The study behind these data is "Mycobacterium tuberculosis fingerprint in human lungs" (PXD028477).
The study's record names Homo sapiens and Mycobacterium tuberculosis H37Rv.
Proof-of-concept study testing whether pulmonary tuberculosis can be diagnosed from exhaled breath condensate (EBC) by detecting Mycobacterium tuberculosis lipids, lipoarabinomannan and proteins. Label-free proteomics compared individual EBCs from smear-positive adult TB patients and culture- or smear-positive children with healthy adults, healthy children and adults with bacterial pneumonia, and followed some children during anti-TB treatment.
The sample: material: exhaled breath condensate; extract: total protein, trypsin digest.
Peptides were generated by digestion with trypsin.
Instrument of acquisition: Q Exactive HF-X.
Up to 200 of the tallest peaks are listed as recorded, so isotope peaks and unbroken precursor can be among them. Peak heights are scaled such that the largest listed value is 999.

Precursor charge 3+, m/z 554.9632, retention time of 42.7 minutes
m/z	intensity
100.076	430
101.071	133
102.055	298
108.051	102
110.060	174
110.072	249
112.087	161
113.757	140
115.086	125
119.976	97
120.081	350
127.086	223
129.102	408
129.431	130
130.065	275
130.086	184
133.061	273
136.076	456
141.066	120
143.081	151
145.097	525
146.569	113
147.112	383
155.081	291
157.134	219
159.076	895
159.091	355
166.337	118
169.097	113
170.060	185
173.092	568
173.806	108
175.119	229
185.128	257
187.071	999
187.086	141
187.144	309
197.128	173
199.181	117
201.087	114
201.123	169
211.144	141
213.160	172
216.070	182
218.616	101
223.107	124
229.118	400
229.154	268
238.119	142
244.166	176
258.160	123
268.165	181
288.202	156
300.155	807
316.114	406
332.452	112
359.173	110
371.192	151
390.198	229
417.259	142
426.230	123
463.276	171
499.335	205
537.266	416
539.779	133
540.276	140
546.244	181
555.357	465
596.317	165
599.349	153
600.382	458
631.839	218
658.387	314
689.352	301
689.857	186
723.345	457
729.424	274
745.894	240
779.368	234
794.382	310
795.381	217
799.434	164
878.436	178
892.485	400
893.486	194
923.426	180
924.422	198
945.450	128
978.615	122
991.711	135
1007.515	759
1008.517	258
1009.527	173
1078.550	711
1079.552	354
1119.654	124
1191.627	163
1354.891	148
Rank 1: ATLDALADYETVRPK
Assignment confidence: very strong, 99%
PTMs: none
Mass error: +3.2 ppm
Explained intensity: 40%
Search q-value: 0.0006
Neutral mass: 1661.868 Da
Peptide ends: one end was not made by the enzyme
Order not shown by the fragments: A1-T2, V12-R13
Assignments: imm E (102.055), imm R-NH3 (112.087), y(1)-H2O (129.102), y(1)-NH3 (130.086), imm Y (136.076), a(2) (145.097), y(1) (147.112), b(2)-H2O (155.081), b(2) (173.092), y(2) (244.166), b(3)-H2O (268.165), int(LDA) (300.155), int(DALA) (371.192), y(4) (499.335), y(9)++ (539.779), y(9)++ 13C (540.276), y(10)++ (596.317), y(5) (600.382), y(11)++ (631.839), y(12)++ (689.352), y(12)++ 13C (689.857), y(6) (729.424), y(13)++ (745.894), y(7) (892.485), y(7) 13C (893.486), y(8) (1007.515), y(8) 13C (1008.517), y(8) 13C2 (1009.527), y(9) (1078.550), y(9) 13C (1079.552), y(10) (1191.627)